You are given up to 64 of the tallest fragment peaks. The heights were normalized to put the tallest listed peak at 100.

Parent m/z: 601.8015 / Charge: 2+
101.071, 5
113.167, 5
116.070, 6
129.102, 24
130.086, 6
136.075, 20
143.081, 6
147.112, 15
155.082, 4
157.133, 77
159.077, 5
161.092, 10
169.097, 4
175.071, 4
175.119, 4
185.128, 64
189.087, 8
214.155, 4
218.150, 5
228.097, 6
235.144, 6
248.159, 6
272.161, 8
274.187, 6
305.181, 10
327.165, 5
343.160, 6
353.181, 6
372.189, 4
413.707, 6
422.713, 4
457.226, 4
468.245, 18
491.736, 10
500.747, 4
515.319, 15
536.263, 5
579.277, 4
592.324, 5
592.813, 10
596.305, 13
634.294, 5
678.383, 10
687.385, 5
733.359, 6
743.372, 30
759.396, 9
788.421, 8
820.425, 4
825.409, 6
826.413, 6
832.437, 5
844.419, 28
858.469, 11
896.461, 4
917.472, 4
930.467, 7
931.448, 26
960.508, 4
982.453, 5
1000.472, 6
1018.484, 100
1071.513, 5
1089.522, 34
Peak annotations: {"147.11": "y1+ +K", "218.15": "y2+ +A", "305.18": "y3+ +S", "468.25": "y4+ +Y", "596.31": "y5+ +Q", "743.37": "y6+ +F", "372.19": "y6++", "844.42": "y7+ +T", "422.71": "y7++", "931.45": "y8+ +S", "1018.48": "y9+ +S", "1089.52": "y10+ +A", "185.13": "b2+ +LA", "272.16": "b3+ +S", "129.10": "y1-H2O+", "130.09": "y1-NH3+", "579.28": "y5-NH3+", "826.41": "y7-H2O+", "413.71": "y7-H2O++", "457.23": "y8-H2O++", "1000.47": "y9-H2O+", "1071.51": "y10-H2O+", "536.26": "y10-H2O++", "157.13": "a2+", "159.08": "int(AS)", "161.09": "int(ST-CO)", "175.07": "int(SS)", "189.09": "int(ST)", "101.07": "immonium Q", "136.08": "immonium Y"}
Candidate: LASSTFQYSAK [high]
Elemental formula: C54H83N13O18
Neutral mass: 1201.588 Da
Residues the ladder does not order: none

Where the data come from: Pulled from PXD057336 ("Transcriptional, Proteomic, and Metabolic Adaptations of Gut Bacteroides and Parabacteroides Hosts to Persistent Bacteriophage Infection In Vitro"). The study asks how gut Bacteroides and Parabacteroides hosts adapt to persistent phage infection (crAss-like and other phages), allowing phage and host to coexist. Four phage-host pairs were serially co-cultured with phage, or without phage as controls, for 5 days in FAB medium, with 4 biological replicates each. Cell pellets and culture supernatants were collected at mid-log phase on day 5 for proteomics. Enzyme: trypsin. MS instrument: Orbitrap Exploris 480 | fragmentation: HCD.